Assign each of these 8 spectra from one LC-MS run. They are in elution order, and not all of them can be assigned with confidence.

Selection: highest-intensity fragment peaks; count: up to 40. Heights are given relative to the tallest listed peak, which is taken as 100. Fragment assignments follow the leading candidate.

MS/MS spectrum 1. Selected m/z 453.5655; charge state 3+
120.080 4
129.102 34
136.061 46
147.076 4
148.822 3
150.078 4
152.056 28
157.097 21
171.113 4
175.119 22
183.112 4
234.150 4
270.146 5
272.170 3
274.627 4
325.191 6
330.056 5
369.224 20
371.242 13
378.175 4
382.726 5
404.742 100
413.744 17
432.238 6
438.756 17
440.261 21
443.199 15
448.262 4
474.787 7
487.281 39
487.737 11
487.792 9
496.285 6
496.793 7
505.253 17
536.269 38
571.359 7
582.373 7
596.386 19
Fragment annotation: a2 147.076 | y1 175.119 | b3-H2O 270.146 | y3 371.242 | y8-H3PO4^2+ 438.756 | y9-H3PO4^2+ 487.281 | y8^2+ 487.737 | y9^2+ 536.269 | y5 596.386
Call: SSLPPNS(ph)PKPVR
Match confidence: strong
Chemical formula: C56H96N17O20P
Share of listed intensity explained: 28%
Cleavages seen: 5 of 11
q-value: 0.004
Organism: Homo sapiens
Order taken from the database: S1-L3, P5-S7, P8-K9, P10-V11

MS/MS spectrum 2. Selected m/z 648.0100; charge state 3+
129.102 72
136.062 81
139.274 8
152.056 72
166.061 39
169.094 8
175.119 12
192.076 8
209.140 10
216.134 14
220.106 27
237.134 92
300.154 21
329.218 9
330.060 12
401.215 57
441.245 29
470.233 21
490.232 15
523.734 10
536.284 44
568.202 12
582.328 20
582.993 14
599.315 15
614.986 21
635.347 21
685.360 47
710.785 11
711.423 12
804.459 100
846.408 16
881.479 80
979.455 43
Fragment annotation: y1 175.119 | a2 209.140 | int(SK) 216.134 | b2 237.134 | int(ADL) 300.154 | int(ISK) 329.218 | y3 401.215 | y8-H3PO4^2+ 441.245 | y4-H3PO4 470.233 | y8^2+ 490.232 | b5 536.284 | y4 568.202 | y16^3+ 614.986 | b6 635.347 | y6-H3PO4 685.360 | y13-H3PO4^2+ 711.423 | y15-H3PO4^2+ 804.459 | y8-H3PO4 881.479 | y8 979.455
Call: VHADLVISKPVSKS(ph)PER
Match confidence: very strong
Chemical formula: C82H141N24O28P
Share of listed intensity explained: 61%
Cleavages seen: 8 of 16
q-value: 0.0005
Organism: Homo sapiens
Order taken from the database: A3-L5, I7-K9, P10-K13, P15-E16

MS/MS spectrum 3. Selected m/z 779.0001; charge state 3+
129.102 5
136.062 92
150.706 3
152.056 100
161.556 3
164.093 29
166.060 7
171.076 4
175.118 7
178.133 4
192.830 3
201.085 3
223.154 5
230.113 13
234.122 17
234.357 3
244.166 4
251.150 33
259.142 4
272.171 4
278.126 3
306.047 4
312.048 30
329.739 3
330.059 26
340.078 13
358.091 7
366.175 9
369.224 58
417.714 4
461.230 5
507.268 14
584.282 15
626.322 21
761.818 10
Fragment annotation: y1 175.118 | a2 223.154 | b2 251.150 | y2 272.171 | b3 366.175 | y3 369.224 | b7^2+ 417.714 | b8^2+ 461.230 | b5 626.322
Call: LHDFLAHSSEESEETSS(ph)PPR
Match confidence: weak
Also possible: LHDFLAHSSEES(ph)EETSSPPR [very weak]; LHDFLAHSSEESEETS(ph)SPPR [very weak]; LHDFLAHSSEESEET(ph)SSPPR [very weak]
Organism: Homo sapiens

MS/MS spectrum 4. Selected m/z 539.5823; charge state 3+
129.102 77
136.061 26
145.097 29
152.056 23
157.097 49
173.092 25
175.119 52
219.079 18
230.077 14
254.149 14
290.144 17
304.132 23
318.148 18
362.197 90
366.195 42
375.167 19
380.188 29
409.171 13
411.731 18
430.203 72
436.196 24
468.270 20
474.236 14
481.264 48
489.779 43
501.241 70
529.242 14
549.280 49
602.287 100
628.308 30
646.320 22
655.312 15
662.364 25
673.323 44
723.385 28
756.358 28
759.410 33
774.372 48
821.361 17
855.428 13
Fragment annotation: a2 129.102 | int(TA-CO) 145.097 | b2 157.097 | int(TA) 173.092 | y1 175.119 | int(M(ox)A) 219.079 | y2 290.144 | b3 304.132 | int(VM(ox)A) 318.148 | b4 375.167 | y4-H3PO4 430.203 | b5 474.236 | y5-H3PO4 501.241 | y6-H3PO4 602.287 | b7-H2O 628.308 | b7 646.320 | y7-H3PO4 673.323 | y8-H3PO4 774.372
Call: GVM(ox)AVTAVTATAAS(ph)DR
Match confidence: very strong
Chemical formula: C62H110N19O27PS
Share of listed intensity explained: 54%
Cleavages seen: 7 of 15
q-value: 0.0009
Organism: Homo sapiens
Order taken from the database: G1-V2, T6-A7, V8-S14

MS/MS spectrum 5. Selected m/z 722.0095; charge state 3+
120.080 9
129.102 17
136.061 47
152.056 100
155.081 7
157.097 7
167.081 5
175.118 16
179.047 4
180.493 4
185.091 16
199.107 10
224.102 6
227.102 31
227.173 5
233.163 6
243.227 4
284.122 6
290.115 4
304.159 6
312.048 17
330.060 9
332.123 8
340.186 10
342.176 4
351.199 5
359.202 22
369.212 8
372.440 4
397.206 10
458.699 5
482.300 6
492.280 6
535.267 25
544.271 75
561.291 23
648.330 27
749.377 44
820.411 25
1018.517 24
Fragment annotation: int(GP) 155.081 | int(SP-CO) 157.097 | int(SP-H2O) 167.081 | y1 175.118 | int(SP) 185.091 | int(PT) 199.107 | int(PE) 227.102 | int(GPE) 284.122 | int(PEL) 340.186 | y3-NH3 342.176 | y3 359.202 | a4 369.212 | b4 397.206 | b5-H2O 492.280 | y5-NH3 544.271 | y5 561.291 | y6 648.330 | y7 749.377 | y8 820.411 | y10 1018.517
Call: LGPELSPSPTS(ph)PTATSTTPSR
Match confidence: moderate
Also possible: LGPELSPS(ph)PTSPTATSTTPSR [very weak]; LGPELS(ph)PSPTSPTATSTTPSR [very weak]
Organism: Homo sapiens

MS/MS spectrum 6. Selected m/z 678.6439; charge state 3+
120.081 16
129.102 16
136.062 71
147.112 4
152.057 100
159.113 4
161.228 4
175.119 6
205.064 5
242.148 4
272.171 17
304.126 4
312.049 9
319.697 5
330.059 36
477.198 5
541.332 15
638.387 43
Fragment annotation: y1-H2O 129.102 | y1 147.112 | b2 205.064 | y6^2+ 319.697 | y5 541.332 | y6 638.387
Call: M(ox)GNLQNS(ph)PVNMNPPPLSK
Match confidence: very weak
Also possible: MGNLQNS(ph)PVNM(ox)NPPPLSK [very weak]

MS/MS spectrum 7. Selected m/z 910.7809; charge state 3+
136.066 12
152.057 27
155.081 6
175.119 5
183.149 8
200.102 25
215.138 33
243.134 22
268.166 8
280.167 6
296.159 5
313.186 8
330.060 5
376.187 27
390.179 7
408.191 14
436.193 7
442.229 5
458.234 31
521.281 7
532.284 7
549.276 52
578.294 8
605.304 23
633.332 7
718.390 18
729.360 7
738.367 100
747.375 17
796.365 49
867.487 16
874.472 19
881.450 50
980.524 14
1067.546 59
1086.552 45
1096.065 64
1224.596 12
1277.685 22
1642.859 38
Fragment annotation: int(PG) 155.081 | y1 175.119 | int(AQ) 200.102 | a2 215.138 | b2 243.134 | b3-H2O 296.159 | int(LAQ) 313.186 | int(PSGGH) 436.193 | b4 442.229 | y4 458.234 | int(PSGGHL) 549.276 | y5 605.304 | y6 718.390 | y7 881.450 | y8 980.524 | y9 1067.546 | y21-H3PO4^2+ 1096.065 | y11 1277.685 | y15-H3PO4 1642.859
Call: ELAQPSGGHLPQAS(ph)PISVYLFPGER
Match confidence: strong
Chemical formula: C120H185N32O39P
Share of listed intensity explained: 54%
Cleavages seen: 10 of 24
Organism: Homo sapiens
Order taken from the database: E1-L2, A3-Q4, P5-S14, P15-I16, P22-E24

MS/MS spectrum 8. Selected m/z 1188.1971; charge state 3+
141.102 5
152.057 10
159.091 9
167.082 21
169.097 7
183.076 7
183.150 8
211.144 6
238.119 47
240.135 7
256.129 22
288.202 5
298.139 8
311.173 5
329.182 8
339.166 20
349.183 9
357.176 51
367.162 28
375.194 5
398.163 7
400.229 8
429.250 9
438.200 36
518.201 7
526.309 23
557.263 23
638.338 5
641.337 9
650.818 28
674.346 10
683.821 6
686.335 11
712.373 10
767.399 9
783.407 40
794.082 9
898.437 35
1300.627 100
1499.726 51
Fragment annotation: int(AP-CO) 141.102 | imm. W 159.091 | int(AP) 169.097 | b2-H2O 183.076 | int(PI-CO) 183.150 | int(PI) 211.144 | int(APS-H2O) 238.119 | int(AAP) 240.135 | int(APS) 256.129 | y2 288.202 | b3 298.139 | int(AAPA) 311.173 | int(PSAT) 357.176 | b4-H2O 367.162 | int(PIFA) 429.250 | b5-H2O 438.200 | y4 526.309 | y5 641.337 | y12^2+ 650.818 | y13^2+ 686.335 | y6 712.373 | b8 767.399 | y7 783.407 | y8 898.437 | y12 1300.627 | y15 1499.726
Call: (ac)-SAPSATPIFAPGENC(cam)S(ph)PAWGAAPAAYDAADTHLR
Match confidence: strong
Chemical formula: C153H225N42O53PS
Share of listed intensity explained: 79%
Cleavages seen: 11 of 33
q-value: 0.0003
Organism: Homo sapiens
Order taken from the database: S1-P3, S4-I8, F9-W19, G20-A21, P23-Y26, T31-H32, L33-R34

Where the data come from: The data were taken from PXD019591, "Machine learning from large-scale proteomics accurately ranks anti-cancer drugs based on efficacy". Sample: Homo sapiens. Sample details: material: cancer cell line. The protease here was trypsin. The spectra were recorded on Q Exactive Plus.